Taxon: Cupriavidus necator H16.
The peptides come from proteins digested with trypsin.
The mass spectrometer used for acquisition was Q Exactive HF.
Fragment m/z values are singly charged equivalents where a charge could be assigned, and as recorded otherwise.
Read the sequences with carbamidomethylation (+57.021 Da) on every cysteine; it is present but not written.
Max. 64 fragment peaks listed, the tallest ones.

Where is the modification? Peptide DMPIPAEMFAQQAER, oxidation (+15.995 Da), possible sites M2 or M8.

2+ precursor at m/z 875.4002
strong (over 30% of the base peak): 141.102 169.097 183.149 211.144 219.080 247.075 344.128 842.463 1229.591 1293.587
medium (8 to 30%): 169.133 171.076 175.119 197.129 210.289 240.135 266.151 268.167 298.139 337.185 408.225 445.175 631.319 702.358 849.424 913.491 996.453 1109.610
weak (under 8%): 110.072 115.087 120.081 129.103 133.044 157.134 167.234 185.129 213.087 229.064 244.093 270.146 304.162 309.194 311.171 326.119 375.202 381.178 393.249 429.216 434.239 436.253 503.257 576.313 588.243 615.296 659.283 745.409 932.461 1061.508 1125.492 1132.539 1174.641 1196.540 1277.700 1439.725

Position of the modification: M8. Written out: DMPIPAEM(ox)FAQQAER. Localization to M8 is in line with b2 at 247.075, b3 at 344.128 and y11 at 1293.587; localization to M2 is not.

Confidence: 99%
Fragment matches: 175.12 y1, 304.16 y2, 375.20 y3, 503.26 y4, 631.32 y5, 702.36 y6, 849.42 y7, 996.45 y8, 1125.49 y9, 1196.54 y10, 1293.59 y11, 247.08 b2, 344.13 b3, 932.46 y8-CH4SO, 1061.51 y9-CH4SO, 1132.54 y10-CH4SO, 1229.59 y11-CH4SO, 1439.73 y13-CH4SO, 229.06 b2-H2O, 326.12 b3-H2O, 219.08 a2, 298.14 int PAE, 445.18 int PAEM(ox), 120.08 immonium F